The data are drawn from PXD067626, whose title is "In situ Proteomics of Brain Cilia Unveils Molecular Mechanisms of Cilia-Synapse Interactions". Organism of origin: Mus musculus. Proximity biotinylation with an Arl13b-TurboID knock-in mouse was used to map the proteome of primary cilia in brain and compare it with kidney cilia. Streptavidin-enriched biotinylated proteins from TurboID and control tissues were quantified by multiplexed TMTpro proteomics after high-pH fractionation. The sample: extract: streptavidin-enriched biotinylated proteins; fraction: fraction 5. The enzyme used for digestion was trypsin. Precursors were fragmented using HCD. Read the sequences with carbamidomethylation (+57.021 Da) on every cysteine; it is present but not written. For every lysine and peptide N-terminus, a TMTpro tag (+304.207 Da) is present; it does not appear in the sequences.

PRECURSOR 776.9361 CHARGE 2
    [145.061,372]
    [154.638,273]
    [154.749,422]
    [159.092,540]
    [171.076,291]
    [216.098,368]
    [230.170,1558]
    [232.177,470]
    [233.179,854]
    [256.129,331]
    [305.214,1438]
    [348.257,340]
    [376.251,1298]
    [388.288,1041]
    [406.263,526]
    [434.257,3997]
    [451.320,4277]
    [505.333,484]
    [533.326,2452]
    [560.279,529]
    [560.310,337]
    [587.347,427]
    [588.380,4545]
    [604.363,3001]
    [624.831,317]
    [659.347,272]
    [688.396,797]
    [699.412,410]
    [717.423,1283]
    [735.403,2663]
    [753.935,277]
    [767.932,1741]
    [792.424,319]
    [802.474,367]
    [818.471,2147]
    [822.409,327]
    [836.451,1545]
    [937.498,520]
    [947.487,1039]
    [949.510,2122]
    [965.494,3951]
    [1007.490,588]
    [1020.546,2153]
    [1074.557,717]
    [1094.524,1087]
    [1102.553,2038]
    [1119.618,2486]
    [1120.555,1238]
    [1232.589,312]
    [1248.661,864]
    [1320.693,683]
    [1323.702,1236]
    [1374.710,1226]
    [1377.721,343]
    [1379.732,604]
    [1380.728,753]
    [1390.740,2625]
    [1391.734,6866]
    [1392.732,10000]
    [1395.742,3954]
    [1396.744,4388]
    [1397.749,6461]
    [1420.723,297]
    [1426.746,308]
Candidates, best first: {"EVAMTEHK": 0.99}
PTMs: only the fixed ones; Elemental formula: C55[13C]14H115N13[15N]4O20S; Calculated mass: 1551.8576 Da; Share of listed intensity explained: 45%; Backbone bonds with an ion: 7 of 7; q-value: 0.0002; From protein: Sodium/potassium-transporting ATPase subunit alpha-3 (Atp1a3, Q6PIC6); Location: 28-35; Species: Mus musculus
Peak labels:
    [145.061,372] <none>
    [154.638,273] <none>
    [154.749,422] <none>
    [159.092,540] <none>
    [171.076,291] <none>
    [216.098,368] <none>
    [230.170,1558] <none>
    [232.177,470] <none>
    [233.179,854] <none>
    [256.129,331] <none>
    [305.214,1438] <cleaved tag>
    [348.257,340] <none>
    [376.251,1298] <none>
    [388.288,1041] <none>
    [406.263,526] <a1>
    [434.257,3997] <b1>
    [451.320,4277] <y1>
    [505.333,484] <a2>
    [533.326,2452] <b2>
    [560.279,529] <none>
    [560.310,337] <y7(2+)>
    [587.347,427] <none>
    [588.380,4545] <y2>
    [604.363,3001] <b3>
    [624.831,317] <none>
    [659.347,272] <none>
    [688.396,797] <none>
    [699.412,410] <y3-H2O>
    [717.423,1283] <y3>
    [735.403,2663] <b4>
    [753.935,277] <none>
    [767.932,1741] <prec-H2O(2+)>
    [792.424,319] <none>
    [802.474,367] <none>
    [818.471,2147] <y4>
    [822.409,327] <none>
    [836.451,1545] <b5>
    [937.498,520] <a6>
    [947.487,1039] <b6-H2O>
    [949.510,2122] <y5>
    [965.494,3951] <b6>
    [1007.490,588] <none>
    [1020.546,2153] <y6>
    [1074.557,717] <a7>
    [1094.524,1087] <none>
    [1102.553,2038] <b7>
    [1119.618,2486] <y7>
    [1120.555,1238] <none>
    [1232.589,312] <none>
    [1248.661,864] <none>
    [1320.693,683] <none>
    [1323.702,1236] <none>
    [1374.710,1226] <none>
    [1377.721,343] <none>
    [1379.732,604] <none>
    [1380.728,753] <none>
    [1390.740,2625] <none>
    [1391.734,6866] <none>
    [1392.732,10000] <none>
    [1395.742,3954] <none>
    [1396.744,4388] <none>
    [1397.749,6461] <none>
    [1420.723,297] <none>
    [1426.746,308] <none>